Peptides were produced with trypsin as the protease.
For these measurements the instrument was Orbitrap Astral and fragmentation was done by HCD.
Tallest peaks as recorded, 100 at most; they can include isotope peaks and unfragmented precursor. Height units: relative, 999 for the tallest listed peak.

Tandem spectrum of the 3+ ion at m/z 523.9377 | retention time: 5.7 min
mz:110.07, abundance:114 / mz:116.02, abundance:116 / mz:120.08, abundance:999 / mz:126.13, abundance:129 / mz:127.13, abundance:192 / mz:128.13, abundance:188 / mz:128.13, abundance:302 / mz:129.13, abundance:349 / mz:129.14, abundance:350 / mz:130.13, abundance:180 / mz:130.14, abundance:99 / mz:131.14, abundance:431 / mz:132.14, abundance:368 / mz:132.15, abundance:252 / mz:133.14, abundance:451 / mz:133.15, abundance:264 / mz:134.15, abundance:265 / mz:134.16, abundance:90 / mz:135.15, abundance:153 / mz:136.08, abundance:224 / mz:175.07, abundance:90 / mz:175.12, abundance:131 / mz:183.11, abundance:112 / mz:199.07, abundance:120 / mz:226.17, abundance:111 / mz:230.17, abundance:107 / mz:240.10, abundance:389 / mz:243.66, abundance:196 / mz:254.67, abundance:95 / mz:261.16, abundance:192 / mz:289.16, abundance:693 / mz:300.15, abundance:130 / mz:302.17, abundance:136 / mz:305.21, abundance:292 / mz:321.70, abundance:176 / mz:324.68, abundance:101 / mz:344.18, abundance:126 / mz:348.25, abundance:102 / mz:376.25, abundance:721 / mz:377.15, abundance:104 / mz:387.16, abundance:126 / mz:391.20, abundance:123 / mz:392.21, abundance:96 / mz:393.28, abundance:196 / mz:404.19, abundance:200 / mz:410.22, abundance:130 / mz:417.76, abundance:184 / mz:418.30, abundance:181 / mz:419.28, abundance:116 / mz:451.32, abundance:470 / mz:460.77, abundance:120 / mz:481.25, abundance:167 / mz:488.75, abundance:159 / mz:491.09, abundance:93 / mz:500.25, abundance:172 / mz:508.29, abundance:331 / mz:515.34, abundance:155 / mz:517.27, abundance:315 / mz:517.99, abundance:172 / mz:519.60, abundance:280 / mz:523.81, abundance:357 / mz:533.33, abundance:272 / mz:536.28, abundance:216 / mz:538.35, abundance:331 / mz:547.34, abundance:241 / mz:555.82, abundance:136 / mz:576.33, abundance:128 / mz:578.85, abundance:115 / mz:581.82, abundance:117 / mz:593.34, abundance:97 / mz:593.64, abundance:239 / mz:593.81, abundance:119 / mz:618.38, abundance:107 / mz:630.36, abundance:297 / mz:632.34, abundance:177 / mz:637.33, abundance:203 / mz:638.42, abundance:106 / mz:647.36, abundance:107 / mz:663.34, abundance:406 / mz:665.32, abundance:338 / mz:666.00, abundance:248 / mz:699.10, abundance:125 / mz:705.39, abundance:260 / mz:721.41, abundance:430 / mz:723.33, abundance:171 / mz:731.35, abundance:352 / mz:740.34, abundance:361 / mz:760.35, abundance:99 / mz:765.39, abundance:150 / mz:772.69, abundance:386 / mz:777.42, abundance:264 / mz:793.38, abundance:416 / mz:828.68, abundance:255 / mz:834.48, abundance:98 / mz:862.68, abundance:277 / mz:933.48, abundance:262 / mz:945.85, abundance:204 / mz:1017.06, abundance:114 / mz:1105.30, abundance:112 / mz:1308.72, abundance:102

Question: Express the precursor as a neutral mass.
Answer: 1568.791 Da [(m/z − 1.00728) × 3].

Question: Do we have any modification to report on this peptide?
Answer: Yes, it carries a TMTpro tag on the N-terminus and carbamidomethylation on C2.

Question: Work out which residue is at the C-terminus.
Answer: Arginine [R].

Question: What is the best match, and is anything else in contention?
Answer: [+304.2071]-AC[+57.0215]EQFLLDNR
ID confidence: firm, 99%

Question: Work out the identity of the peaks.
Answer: 175.12 = y1; 289.16 = y2; 404.19 = y3; 517.27 = y4; 630.36 = y5; 777.42 = y6; 376.25 = b1; 536.28 = b2; 665.32 = b3; 793.38 = b4; 387.16 = y3-NH3; 500.25 = y4-NH3; 348.25 = a1; 508.29 = a2; 637.33 = a3; 765.39 = a4; 120.08 = F immonium; 305.21 = intact tag; 126.13 = reporter ion; 127.13 = reporter ion; 128.13 = reporter ion; 128.13 = reporter ion; 129.13 = reporter ion; 129.14 = reporter ion; 130.13 = reporter ion; 130.14 = reporter ion; 131.14 = reporter ion; 132.14 = reporter ion; 132.15 = reporter ion; 133.14 = reporter ion; 133.15 = reporter ion; 134.15 = reporter ion; 134.16 = reporter ion; 135.15 = reporter ion

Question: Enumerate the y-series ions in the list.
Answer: y1, y2, y3, y4, y5 and y6.

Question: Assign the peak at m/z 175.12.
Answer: Peak m/z 175.12 -> y1: the last residue (R), charge 1+.

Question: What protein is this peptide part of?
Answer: Isoform 2 of Acyl-coenzyme A thioesterase 11 (ACOT11, Q8WXI4-2), residues 575 to 584.